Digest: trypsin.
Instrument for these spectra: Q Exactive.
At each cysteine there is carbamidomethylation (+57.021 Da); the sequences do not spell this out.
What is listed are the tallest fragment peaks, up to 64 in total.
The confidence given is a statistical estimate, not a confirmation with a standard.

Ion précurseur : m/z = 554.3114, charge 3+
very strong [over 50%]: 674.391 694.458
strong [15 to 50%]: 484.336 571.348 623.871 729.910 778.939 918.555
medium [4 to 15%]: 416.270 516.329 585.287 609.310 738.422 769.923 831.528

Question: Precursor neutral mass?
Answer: The value is 1659.912 Da, the product of (m/z − 1.00728) and 3.

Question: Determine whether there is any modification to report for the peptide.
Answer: None to report.

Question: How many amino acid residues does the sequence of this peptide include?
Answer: Its length is 15 residues.

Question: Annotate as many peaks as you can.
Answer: 694.458: y6, 831.528: y7, 416.270: y7^2, 918.555: y8, 516.329: y9^2, 623.871: y11^2, 674.391: y12^2, 738.422: y13^2, 571.348: y10-H2O^2, 729.910: y13-NH3^2

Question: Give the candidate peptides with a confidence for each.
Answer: NAQTSQLSHPLPVLR [confident, 99%]

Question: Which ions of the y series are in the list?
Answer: y6, y7, y8, y9, y11, y12 and y13.

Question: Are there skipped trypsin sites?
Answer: It has none.